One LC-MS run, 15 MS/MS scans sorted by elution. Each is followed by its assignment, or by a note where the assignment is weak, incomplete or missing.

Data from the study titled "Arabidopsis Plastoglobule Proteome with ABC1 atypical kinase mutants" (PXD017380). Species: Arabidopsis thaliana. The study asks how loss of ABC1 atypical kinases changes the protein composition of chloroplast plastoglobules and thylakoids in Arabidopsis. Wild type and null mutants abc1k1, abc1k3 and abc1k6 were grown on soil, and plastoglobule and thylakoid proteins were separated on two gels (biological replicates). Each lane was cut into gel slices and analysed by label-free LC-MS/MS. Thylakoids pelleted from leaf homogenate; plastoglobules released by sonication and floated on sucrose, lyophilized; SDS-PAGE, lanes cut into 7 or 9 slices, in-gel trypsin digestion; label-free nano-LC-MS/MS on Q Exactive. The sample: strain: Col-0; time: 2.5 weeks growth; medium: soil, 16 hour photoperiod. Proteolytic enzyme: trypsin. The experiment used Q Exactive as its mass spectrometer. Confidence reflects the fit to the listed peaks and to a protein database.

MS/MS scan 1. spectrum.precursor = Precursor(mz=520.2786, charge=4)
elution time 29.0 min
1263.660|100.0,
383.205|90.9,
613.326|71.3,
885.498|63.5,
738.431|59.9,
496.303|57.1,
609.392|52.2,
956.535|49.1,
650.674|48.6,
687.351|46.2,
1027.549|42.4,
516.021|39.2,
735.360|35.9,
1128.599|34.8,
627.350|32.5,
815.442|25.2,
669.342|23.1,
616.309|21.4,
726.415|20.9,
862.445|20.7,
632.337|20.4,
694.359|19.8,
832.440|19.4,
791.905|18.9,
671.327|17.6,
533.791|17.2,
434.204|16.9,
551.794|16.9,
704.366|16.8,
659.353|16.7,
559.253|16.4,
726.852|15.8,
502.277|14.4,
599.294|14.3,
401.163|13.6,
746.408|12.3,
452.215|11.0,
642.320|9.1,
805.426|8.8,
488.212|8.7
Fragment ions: no ion series assigned
Peptide: no confident match

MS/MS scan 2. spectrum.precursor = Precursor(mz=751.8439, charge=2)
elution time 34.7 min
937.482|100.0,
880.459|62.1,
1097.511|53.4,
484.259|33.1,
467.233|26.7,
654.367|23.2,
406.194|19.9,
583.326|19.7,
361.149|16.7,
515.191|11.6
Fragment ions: 484.259 -> y3 | 583.326 -> y4 | 654.367 -> y5 | 880.459 -> y7 | 937.482 -> y8 | 1097.511 -> y9 | 467.233 -> y3-NH3
Peptide: YGANC[Carbamidomethyl]GPEAVW[Trp->Kynurenin]FK (prob. 85%)
Modified residues: carbamidomethylation on C5 and oxidation to kynurenine on W11; Theoretical neutral mass: 1501.6660 Da; Intensity explained: 87%; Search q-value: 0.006

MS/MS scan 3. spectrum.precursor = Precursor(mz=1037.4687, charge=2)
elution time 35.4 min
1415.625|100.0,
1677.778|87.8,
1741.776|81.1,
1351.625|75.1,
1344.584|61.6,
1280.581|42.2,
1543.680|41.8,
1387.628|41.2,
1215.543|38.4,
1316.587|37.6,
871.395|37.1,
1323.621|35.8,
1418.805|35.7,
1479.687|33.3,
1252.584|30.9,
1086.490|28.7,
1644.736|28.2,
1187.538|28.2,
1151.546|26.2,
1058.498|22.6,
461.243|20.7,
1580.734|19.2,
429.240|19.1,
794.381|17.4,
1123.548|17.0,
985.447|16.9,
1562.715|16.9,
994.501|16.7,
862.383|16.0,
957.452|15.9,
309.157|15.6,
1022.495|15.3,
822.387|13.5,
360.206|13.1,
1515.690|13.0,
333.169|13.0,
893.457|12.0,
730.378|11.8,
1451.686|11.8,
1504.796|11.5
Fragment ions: 360.206 -> y3 | 461.243 -> y4 | 822.387 -> y7 | 985.447 -> y8 | 1086.490 -> y9 | 1215.543 -> y10 | 1344.584 -> y11 | 1415.625 -> y12 | 1543.680 -> y13 | 1644.736 -> y14 | 1741.776 -> y15 | 871.395 -> y15²⁺ | 1022.495 -> y9-CH4SO | 1151.546 -> y10-CH4SO | 1280.581 -> y11-CH4SO | 1351.625 -> y12-CH4SO | 1479.687 -> y13-CH4SO | 1580.734 -> y14-CH4SO | 1677.778 -> y15-CH4SO | 862.383 -> y15-H2O²⁺
Peptide: AFNPTQAEETYS[Formyl]M[Oxidation]VTANR (prob. 60%) / AFNPTQAEET[Formyl]YSM[Oxidation]VTANR (prob. 15%)
The fragments leave the site open.

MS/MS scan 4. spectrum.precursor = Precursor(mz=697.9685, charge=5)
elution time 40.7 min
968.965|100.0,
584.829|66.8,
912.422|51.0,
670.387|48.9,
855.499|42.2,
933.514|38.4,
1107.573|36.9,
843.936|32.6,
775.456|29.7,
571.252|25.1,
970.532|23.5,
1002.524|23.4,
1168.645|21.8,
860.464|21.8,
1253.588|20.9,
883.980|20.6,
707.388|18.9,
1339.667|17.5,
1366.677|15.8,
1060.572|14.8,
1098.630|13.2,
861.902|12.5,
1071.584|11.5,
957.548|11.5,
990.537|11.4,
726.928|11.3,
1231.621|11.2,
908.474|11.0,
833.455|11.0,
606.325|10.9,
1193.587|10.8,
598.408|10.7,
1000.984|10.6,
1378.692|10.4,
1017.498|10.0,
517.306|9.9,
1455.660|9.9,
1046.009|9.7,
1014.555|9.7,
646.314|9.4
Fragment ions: 855.499 -> y8 | 970.532 -> y9 | 1098.630 -> y10 | 670.387 -> y13²⁺ | 726.928 -> y14²⁺ | 775.456 -> y15²⁺ | 517.306 -> y15³⁺ | 1060.572 -> y21²⁺ | 707.388 -> y21³⁺ | 833.455 -> y24³⁺ | 1366.677 -> b12 | 968.965 -> b18²⁺ | 646.314 -> b18³⁺ | 1017.498 -> b19²⁺ | 571.252 -> internal-PGGPFD
Peptide: ITN[Ammonia-loss]GLDFEDKLHPGGPFDPLGLAKDPEQGALLK (prob. 35%)

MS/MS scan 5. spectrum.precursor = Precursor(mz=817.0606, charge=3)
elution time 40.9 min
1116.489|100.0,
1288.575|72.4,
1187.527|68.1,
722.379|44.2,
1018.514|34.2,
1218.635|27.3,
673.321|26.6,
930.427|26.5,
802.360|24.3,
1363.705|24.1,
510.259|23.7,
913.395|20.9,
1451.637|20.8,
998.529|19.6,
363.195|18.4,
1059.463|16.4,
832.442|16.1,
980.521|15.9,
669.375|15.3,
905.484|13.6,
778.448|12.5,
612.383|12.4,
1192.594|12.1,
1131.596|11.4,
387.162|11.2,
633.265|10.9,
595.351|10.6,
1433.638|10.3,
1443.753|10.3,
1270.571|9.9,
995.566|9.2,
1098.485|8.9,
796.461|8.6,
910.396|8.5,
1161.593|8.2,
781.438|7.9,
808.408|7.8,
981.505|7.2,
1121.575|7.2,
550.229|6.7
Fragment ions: 510.259 -> y4 | 673.321 -> y5 | 802.360 -> y6 | 930.427 -> y7 | 1059.463 -> y8 | 1116.489 -> y9 | 1187.527 -> y10 | 1288.575 -> y11 | 1451.637 -> y12 | 612.383 -> b6 | 796.461 -> b8 | 998.529 -> b9 | 1161.593 -> b10 | 913.395 -> y7-NH3 | 1098.485 -> y9-H2O | 550.229 -> y9-NH3²⁺ | 1270.571 -> y11-H2O | 1433.638 -> y12-H2O | 910.396 -> y15-H2O²⁺ | 595.351 -> b6-NH3 | 778.448 -> b8-H2O | 980.521 -> b9-H2O | 981.505 -> b9-NH3
Peptide: IGILNTPSW[Oxidation]YTAGEQEYFTDK (prob. 75%)

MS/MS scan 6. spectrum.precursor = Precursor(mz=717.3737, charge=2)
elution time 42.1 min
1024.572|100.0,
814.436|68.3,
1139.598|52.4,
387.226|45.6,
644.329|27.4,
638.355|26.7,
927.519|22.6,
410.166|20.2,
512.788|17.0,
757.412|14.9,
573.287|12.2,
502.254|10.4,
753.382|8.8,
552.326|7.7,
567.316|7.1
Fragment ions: 387.226 -> y3 | 502.254 -> y4 | 573.287 -> y5 | 644.329 -> y6 | 757.412 -> y7 | 814.436 -> y8 | 927.519 -> y9 | 1024.572 -> y10 | 512.788 -> y10²⁺ | 1139.598 -> y11 | 410.166 -> b3
Peptide: FFDPLGLAADPE[Methyl]K (prob. 80%)

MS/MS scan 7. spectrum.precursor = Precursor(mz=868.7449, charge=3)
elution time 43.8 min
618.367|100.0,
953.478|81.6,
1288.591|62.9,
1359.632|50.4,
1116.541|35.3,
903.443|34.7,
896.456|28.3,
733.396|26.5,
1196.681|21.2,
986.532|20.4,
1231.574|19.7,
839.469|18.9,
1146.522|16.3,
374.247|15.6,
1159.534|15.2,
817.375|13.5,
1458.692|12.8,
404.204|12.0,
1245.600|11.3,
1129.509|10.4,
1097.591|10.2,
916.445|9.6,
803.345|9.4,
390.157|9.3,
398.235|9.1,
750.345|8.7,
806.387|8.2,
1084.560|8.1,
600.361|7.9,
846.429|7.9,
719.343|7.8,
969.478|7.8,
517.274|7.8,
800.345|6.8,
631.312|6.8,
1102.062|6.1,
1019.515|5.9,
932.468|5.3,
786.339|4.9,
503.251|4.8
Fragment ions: 374.247 -> y4 | 618.367 -> y6 | 733.396 -> y7 | 896.456 -> y8 | 953.478 -> y9 | 1116.541 -> y10 | 1231.574 -> y11 | 1288.591 -> y12 | 1359.632 -> y13 | 1458.692 -> y14 | 846.429 -> b7 | 1146.522 -> b10 | 1245.600 -> b11 | 1129.509 -> b10-NH3 | 631.312 -> internal-PE[Methyl]YLN
Peptide: SEIPE[Methyl]YLNGEVAGDYGYDPFGLGK (prob. 20%) / SE[Methyl]IPEYLNGEVAGDYGYDPFGLGK (prob. 15%)
The fragments leave the site open.

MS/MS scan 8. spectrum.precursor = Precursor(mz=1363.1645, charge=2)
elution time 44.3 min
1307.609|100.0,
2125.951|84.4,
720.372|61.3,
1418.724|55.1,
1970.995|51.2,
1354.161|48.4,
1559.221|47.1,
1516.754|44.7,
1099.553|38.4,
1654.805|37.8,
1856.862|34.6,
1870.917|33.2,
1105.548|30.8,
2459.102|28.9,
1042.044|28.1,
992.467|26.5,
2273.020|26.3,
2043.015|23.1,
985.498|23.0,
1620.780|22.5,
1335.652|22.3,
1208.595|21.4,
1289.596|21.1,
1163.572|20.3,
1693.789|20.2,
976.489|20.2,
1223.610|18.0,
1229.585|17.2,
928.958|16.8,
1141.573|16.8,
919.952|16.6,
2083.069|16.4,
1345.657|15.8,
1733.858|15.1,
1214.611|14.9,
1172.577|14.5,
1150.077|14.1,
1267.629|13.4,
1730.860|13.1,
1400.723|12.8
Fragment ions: 1208.595 -> y11 | 1418.724 -> y13 | 1620.780 -> y15 | 1733.858 -> y16 | 1870.917 -> y17 | 2043.015 -> y19 | 1229.585 -> y22²⁺ | 992.467 -> b9 | 1105.548 -> b10 | 1307.609 -> b12 | 1654.805 -> b15 | 928.958 -> b17²⁺ | 985.498 -> b18²⁺ | 2083.069 -> b19 | 1042.044 -> b19²⁺ | 1099.553 -> b20²⁺ | 1150.077 -> b21²⁺ | 1223.610 -> b22²⁺ | 1400.723 -> y13-H2O | 1289.596 -> b12-H2O | 919.952 -> b17-H2O²⁺ | 976.489 -> b18-H2O²⁺ | 1141.573 -> b21-NH3²⁺ | 1214.611 -> b22-H2O²⁺ | 1354.161 -> precursor-H2O²⁺
Peptide: GPLNN[Deamidated]WATHLSDPLHTTIIDTFSSS (prob. 60%) / GPLN[Deamidated]NWATHLSDPLHTTIIDTFSSS (prob. 35%)
The fragments leave the site open.

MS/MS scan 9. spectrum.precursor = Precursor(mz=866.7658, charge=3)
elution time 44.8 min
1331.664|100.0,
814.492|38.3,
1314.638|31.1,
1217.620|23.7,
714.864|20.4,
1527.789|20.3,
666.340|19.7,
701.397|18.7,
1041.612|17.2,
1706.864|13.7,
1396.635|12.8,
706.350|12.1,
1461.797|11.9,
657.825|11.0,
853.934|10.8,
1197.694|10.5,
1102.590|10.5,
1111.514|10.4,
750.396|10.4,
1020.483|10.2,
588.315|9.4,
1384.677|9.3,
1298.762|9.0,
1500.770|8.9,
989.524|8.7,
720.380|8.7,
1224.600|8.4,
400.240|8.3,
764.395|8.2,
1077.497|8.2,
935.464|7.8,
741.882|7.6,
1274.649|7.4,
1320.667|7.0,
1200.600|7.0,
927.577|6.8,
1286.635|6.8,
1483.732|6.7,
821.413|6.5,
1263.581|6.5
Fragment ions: 588.315 -> y5 | 701.397 -> y6 | 814.492 -> y7 | 927.577 -> y8 | 1041.612 -> y9 | 1197.694 -> y10 | 1298.762 -> y11 | 1461.797 -> y12
Peptide: AAEDPEFETFYTK[Formyl]NILLNEGIR (prob. 35%)

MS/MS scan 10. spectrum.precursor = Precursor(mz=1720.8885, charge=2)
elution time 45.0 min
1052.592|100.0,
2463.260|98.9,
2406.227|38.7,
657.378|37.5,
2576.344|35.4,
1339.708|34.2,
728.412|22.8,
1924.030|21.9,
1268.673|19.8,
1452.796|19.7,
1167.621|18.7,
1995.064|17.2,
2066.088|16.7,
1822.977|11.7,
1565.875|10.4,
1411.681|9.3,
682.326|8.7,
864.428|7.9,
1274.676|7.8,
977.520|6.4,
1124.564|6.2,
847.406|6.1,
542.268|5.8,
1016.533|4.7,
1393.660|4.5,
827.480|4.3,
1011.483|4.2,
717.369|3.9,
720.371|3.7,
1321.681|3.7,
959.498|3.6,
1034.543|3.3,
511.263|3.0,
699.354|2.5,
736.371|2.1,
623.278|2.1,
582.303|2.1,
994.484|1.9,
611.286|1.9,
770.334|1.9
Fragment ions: 657.378 -> y5 | 728.412 -> y6 | 827.480 -> y7 | 1052.592 -> y9 | 1167.621 -> y10 | 1268.673 -> y11 | 1339.708 -> y12 | 1452.796 -> y13 | 1565.875 -> y14 | 1822.977 -> y16 | 1924.030 -> y17 | 1995.064 -> y18 | 2066.088 -> y19 | 2406.227 -> y22 | 2463.260 -> y23 | 2576.344 -> y24 | 717.369 -> b7 | 864.428 -> b8 | 977.520 -> b9 | 1034.543 -> b10 | 1321.681 -> y12-H2O | 542.268 -> b5-NH3 | 699.354 -> b7-H2O | 847.406 -> b8-NH3 | 959.498 -> b9-H2O | 1016.533 -> b10-H2O
Peptide: QLAVM[Oxidation]SAFLGPDQAATEQLLATDPQVAPWVQK at M+1 (prob. 99%)
Modified residues: oxidation on M5; Theoretical neutral mass: 3438.7493 Da; Intensity explained: 90%; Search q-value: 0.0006

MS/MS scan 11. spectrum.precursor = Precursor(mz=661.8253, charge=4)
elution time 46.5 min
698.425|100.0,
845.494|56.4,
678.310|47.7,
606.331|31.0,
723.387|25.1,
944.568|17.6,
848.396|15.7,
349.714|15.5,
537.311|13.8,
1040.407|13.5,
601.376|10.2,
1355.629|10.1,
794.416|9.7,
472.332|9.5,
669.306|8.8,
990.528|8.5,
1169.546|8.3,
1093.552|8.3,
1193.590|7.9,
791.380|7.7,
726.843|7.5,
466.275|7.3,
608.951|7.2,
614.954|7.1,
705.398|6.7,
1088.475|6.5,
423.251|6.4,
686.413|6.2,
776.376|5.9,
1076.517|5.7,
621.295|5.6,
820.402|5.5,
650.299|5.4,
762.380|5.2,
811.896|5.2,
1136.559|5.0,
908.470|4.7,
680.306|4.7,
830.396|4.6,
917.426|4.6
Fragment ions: 466.275 -> y4 | 537.311 -> y5 | 723.387 -> y6 | 794.416 -> y7 | 908.470 -> y8 | 1093.552 -> y10 | 621.295 -> b11²⁺ | 1355.629 -> b12 | 678.310 -> b12²⁺ | 726.843 -> b13²⁺ | 776.376 -> b14²⁺ | 811.896 -> b15²⁺ | 1076.517 -> y10-NH3 | 669.306 -> b12-H2O²⁺ | 917.426 -> b17-NH3²⁺
Peptide: GPLENLLDHLDNPVANNAWAFATK with an aluminium ion in place of three protons (+23.958 Da) (unlocalised) (prob. 40%)

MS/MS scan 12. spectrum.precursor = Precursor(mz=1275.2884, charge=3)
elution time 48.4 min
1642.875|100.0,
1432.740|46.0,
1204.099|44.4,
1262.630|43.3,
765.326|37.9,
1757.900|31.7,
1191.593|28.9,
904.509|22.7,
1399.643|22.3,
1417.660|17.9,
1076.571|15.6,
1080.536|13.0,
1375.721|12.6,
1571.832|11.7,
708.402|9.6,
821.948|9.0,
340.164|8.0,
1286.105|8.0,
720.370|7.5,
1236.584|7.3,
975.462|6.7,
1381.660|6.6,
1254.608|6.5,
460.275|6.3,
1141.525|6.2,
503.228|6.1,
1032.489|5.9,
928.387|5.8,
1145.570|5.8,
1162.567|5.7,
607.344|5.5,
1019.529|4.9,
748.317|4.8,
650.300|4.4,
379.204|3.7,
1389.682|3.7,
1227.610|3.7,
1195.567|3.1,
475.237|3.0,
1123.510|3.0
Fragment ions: 460.275 -> y4 | 607.344 -> y5 | 708.402 -> y6 | 904.509 -> y8 | 1076.571 -> y9 | 1191.593 -> y10 | 1262.630 -> y11 | 1375.721 -> y12 | 1432.740 -> y13 | 1642.875 -> y15 | 821.948 -> y15²⁺ | 1757.900 -> y16 | 1204.099 -> y22²⁺ | 1141.525 -> b12 | 1254.608 -> b13 | 1417.660 -> b14 | 1195.567 -> y22-NH3²⁺ | 1123.510 -> b12-H2O | 1236.584 -> b13-H2O | 1399.643 -> b14-H2O | 340.164 -> internal-PGGQ | 503.228 -> internal-PGGQY | 650.300 -> internal-PGGQYF
Peptide: INGLDGVGEGNDLYPGGQYFDPLGLADD[Carbamidomethyl]PVTFAELK (prob. 35%) / INGLDGVGEGNDLYPGGQYFDPLGLAD[Carbamidomethyl]DPVTFAELK (prob. 5%)
The fragments leave the site open.

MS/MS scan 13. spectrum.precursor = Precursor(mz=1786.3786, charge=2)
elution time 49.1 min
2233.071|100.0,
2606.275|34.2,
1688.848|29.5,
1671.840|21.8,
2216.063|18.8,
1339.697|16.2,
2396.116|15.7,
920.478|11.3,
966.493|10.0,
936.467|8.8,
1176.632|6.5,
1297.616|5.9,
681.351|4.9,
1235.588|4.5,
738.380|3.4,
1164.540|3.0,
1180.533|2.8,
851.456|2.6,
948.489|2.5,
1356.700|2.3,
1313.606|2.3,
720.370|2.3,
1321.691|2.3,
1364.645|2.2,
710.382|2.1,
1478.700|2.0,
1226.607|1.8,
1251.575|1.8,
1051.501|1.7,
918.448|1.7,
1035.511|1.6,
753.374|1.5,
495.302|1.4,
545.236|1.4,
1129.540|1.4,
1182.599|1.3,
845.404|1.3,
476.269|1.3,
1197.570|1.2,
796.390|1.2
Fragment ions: 476.269 -> y4 | 936.467 -> y8 | 1051.501 -> y9 | 1180.533 -> y10 | 1251.575 -> y11 | 1364.645 -> y12 | 1478.700 -> y13 | 1688.848 -> y15 | 2233.071 -> y21 | 2396.116 -> y22 | 2606.275 -> y24 | 495.302 -> b6 | 681.351 -> b8 | 738.380 -> b9 | 851.456 -> b10 | 966.493 -> b11 | 1176.632 -> b13 | 1339.697 -> b14 | 918.448 -> y8-H2O | 1671.840 -> y15-NH3 | 2216.063 -> y21-NH3 | 720.370 -> b9-H2O | 948.489 -> b11-H2O | 1321.691 -> b14-H2O | 710.382 -> a9 | 545.236 -> internal-PGGAFD
Peptide: IGGGPLGEGLDPLYPGGAFDPLNLAEDP[Oxidation]EAFSELK (prob. 30%)

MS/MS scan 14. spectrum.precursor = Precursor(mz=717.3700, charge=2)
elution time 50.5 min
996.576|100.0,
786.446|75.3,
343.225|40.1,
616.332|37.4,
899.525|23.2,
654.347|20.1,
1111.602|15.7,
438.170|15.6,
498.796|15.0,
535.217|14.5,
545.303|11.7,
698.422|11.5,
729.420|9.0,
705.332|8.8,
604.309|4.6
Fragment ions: 545.303 -> y5 | 616.332 -> y6 | 729.420 -> y7 | 786.446 -> y8 | 899.525 -> y9 | 996.576 -> y10 | 498.796 -> y10²⁺ | 1111.602 -> y11 | 438.170 -> b3 | 535.217 -> b4 | 705.332 -> b6
Peptide: [Formyl]-FFDPLGLASDPVK (prob. 90%)
Modified residues: formylation on the N-terminus; Theoretical neutral mass: 1432.7238 Da; Intensity explained: 81%; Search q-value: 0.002

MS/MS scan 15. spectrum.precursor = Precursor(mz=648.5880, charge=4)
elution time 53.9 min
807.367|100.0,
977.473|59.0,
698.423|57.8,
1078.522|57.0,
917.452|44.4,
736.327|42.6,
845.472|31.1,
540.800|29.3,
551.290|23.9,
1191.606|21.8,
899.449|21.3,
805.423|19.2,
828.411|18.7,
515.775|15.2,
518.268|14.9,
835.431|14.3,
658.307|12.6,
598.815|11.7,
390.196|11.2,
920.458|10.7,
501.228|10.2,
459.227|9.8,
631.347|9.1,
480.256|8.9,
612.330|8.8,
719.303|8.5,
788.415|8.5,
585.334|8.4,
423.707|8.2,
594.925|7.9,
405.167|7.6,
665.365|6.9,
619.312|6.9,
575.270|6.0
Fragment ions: 390.196 -> y4 | 736.327 -> y6 | 807.367 -> y7 | 920.458 -> y8 | 977.473 -> y9 | 1078.522 -> y10 | 1191.606 -> y11 | 405.167 -> b3 | 575.270 -> b5 | 917.452 -> b9 | 501.228 -> y5-NH3 | 719.303 -> y6-NH3 | 658.307 -> b6-H2O | 828.411 -> b8-H2O | 899.449 -> b9-H2O
Peptide: WAM[Oxidation]LGTLGAIAVEALTGIAW[Dioxidation]QDAGK (prob. 30%) / W[Oxidation]AMLGTLGAIAVEALTGIAW[Dioxidation]QDAGK (prob. 10%)
The fragments leave the site open.